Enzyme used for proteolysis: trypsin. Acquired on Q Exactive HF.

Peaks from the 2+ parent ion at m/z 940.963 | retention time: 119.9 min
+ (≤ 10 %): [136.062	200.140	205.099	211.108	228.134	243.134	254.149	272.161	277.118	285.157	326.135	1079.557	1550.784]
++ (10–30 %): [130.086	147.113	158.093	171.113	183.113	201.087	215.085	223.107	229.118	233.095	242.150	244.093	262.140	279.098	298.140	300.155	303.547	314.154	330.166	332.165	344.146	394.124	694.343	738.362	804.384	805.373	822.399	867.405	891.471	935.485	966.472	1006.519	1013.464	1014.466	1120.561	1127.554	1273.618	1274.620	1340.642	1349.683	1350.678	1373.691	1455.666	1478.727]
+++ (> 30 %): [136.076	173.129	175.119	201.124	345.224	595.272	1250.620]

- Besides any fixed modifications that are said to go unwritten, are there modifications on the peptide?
  None to report.

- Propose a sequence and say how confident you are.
  * MTVAEVGNIVEFMDGLR [99%]

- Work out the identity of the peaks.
  - y1, 175.119
- y3, 345.224
- y6, 738.362
- y7, 867.405
- y8, 966.472
- y9, 1079.557
- y11, 1250.620
- y12, 1349.683
- y13, 1478.727
- b2, 233.095
- b3, 332.165
- y1-17, 158.093
- b2-18, 215.085
- b3-18, 314.154
- b12-17, 1273.618
- a2, 205.099
- int TVA-18, 254.149
- int TVA, 272.161
- int GNI, 285.157
- int VAE, 300.155
- b12-17 isotope, 1274.620
- y12 isotope, 1350.678

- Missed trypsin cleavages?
  Missed sites: 0.

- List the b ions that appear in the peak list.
  b2 and b3.